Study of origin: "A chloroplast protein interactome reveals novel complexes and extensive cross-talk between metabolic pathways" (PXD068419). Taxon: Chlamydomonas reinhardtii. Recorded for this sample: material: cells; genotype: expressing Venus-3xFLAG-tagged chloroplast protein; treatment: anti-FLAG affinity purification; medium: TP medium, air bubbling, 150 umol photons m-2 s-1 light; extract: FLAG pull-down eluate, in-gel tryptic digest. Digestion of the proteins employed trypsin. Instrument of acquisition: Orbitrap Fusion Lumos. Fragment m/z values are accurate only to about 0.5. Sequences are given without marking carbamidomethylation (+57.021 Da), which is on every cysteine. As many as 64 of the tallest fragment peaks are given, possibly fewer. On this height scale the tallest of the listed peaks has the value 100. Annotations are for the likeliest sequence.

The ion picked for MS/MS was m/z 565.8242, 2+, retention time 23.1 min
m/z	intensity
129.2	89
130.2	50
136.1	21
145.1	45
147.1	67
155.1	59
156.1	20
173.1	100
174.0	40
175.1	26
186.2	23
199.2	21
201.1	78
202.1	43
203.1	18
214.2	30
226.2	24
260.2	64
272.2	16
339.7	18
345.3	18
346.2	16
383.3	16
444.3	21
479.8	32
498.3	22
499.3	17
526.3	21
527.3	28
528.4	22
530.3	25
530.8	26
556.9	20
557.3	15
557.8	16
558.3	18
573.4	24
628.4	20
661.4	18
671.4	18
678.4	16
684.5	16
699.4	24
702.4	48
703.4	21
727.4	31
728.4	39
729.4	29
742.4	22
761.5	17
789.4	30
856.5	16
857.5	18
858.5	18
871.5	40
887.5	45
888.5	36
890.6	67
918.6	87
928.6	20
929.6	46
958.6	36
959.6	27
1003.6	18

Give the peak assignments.
y1-H2O: 129.2
a2: 145.1
y1: 147.1
b2-H2O: 155.1
b2: 173.1
b3-H2O: 226.2
y2: 260.2
y8++: 444.3
y9++: 479.8
y10++ or a6: 530.3
prec-H2O++: 556.9
b6: 558.3
y5: 573.4
b7: 671.4
y6: 702.4
y6 13C: 703.4
b8: 742.4
b9: 871.5
y8: 887.5
y9: 958.6
y9 13C: 959.6

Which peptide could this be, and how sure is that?
  ATAGKELAEIK, probability 99%